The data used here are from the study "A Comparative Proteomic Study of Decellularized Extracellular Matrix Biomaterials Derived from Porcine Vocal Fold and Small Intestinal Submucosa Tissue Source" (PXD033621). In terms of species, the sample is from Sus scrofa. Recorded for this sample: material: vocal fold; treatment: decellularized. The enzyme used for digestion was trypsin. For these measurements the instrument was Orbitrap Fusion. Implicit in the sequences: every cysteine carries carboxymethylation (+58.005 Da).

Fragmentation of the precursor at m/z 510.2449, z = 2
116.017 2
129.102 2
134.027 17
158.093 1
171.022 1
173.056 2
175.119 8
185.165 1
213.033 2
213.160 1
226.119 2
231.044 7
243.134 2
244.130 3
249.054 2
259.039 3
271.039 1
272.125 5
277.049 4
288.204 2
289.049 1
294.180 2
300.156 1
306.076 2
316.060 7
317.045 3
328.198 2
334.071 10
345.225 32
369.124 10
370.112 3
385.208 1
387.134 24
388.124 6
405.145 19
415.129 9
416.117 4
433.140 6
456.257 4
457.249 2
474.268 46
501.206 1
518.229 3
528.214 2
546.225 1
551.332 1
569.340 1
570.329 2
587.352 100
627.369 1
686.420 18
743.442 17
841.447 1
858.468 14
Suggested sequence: CN(+0.98)GVLEGIR
Confidence: confident, 99%
Alternative assignments: -
Calculated mass: 1018.4753 Da
Precursor error: -0.1 ppm
Intensity explained: 84%
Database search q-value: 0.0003
Marked peaks:
m/z 134.027: a(1)+
m/z 158.093: y(1)-NH3+
m/z 173.056: int. N(+0.98)G
m/z 175.119: y(1)+
m/z 185.165: int. VL-CO
m/z 213.160: int. VL
m/z 243.134: int. LE
m/z 249.054: a(2)+
m/z 259.039: b(2)-H2O+
m/z 272.125: int. N(+0.98)GV
m/z 277.049: b(2)+
m/z 288.204: y(2)+
m/z 294.180: y(5)++
m/z 300.156: int. LEG
m/z 306.076: a(3)+
m/z 316.060: b(3)-H2O+
m/z 317.045: b(3)-NH3+
m/z 328.198: y(3)-NH3+
m/z 334.071: b(3)+
m/z 345.225: y(3)+
m/z 385.208: int. N(+0.98)GVL
m/z 405.145: a(4)+
m/z 415.129: b(4)-H2O+
m/z 416.117: b(4)-NH3+
m/z 433.140: b(4)+
m/z 456.257: y(4)-H2O+
m/z 474.268: y(4)+
m/z 518.229: a(5)+
m/z 528.214: b(5)-H2O+
m/z 546.225: b(5)+
m/z 569.340: y(5)-H2O+
m/z 570.329: y(5)-NH3+
m/z 587.352: y(5)+
m/z 686.420: y(6)+
m/z 743.442: y(7)+
m/z 841.447: y(8)-NH3+
m/z 858.468: y(8)+